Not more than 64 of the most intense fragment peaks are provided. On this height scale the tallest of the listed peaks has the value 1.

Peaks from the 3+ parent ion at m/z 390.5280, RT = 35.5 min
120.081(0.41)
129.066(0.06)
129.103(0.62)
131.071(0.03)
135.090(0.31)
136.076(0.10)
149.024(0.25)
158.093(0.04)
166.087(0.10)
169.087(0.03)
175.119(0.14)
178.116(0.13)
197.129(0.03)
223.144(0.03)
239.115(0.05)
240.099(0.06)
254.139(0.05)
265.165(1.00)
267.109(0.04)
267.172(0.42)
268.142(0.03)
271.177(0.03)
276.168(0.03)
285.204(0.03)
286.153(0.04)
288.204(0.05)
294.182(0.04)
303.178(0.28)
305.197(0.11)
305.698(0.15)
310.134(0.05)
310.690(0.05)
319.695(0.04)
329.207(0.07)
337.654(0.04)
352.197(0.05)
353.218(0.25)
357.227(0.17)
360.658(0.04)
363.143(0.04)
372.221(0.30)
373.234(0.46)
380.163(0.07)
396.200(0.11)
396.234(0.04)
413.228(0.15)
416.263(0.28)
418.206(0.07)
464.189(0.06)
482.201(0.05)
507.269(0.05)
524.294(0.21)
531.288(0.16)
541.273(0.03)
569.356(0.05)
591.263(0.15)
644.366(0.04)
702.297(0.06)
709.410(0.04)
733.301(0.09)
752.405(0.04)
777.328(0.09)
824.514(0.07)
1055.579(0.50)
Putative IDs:
1) HENTHTGVKF, probability 90%
Modified residues: none | Formula: C51H76N16O16 | Theoretical neutral mass: 1168.5625 Da | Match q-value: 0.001 | Taxon: Homo sapiens | Precursor neutral mass: 1168.562 Da | Order not fixed by the main ion series: H1-E2, N3-T4
Peak annotations: y1 = 166.087, y2 = 294.182, y3 2+ = 197.129, b2 = 267.109, b4 = 482.201, b5 2+ = 310.134, b6 2+ = 360.658, b7 = 777.328, b3-H2O = 363.143, b4-H2O = 464.189, b6-H2O = 702.297, b7-H2O 2+ = 380.163, a2 = 239.115, imm F = 120.081

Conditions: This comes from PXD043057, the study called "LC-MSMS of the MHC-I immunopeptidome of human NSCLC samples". Sample origin: Homo sapiens. The sample: material: lung tumor tissue; clinical group: non-small cell lung carcinoma; extract: MHC class I immunoprecipitation (W6/32), eluted peptides. Prep note: protease digestion skipped. MS used: orbitrap.